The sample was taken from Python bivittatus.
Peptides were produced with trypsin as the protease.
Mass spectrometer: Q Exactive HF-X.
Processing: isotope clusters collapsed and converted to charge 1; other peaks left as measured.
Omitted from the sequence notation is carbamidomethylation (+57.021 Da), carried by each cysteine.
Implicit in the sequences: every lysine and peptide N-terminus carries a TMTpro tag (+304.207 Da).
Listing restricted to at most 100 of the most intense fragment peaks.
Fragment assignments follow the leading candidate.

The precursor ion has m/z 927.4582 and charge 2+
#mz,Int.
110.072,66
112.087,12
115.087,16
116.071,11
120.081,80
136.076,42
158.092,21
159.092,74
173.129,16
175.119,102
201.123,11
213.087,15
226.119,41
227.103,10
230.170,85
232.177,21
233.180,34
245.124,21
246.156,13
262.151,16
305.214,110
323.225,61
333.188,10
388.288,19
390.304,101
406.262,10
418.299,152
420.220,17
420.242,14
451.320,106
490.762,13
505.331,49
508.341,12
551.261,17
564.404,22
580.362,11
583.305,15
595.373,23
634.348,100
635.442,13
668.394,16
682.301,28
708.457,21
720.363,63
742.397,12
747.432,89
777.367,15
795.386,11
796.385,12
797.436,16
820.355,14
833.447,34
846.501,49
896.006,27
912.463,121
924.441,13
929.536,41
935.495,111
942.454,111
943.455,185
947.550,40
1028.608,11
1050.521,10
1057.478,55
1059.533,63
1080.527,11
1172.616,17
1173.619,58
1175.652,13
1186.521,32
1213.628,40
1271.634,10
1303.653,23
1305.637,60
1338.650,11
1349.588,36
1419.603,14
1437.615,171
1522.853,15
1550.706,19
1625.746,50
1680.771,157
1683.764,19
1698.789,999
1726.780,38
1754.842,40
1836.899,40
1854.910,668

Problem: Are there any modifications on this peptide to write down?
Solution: No reportable modification.

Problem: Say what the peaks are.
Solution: y1 = 175.12, y2 = 262.15, y3 = 333.19, y4 = 420.22, y5 = 551.26, y6 = 682.30, y7 = 795.39, y8 = 942.45, y9 = 1057.48, y10 = 1186.52, y11 = 1349.59, b1 = 418.30, b2 = 505.33, b3 = 668.39, b4 = 797.44, b5 = 912.46, b6 = 1059.53, b7 = 1172.62, b8 = 1303.65, y1-NH3 = 158.09, y2-NH3 = 245.12, y8-H2O = 924.44, y12-NH3 = 1419.60, a1 = 390.30, imm R-NH3 = 112.09, imm F = 120.08, imm Y = 136.08, cleaved tag = 305.21

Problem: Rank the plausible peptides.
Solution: ISYEDFLMMSASR
Estimated probability: 0.99

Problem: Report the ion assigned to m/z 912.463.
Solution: The peak at m/z 912.463 is the ion b5, which here means the first 5 residues (ISYED), charge 1+.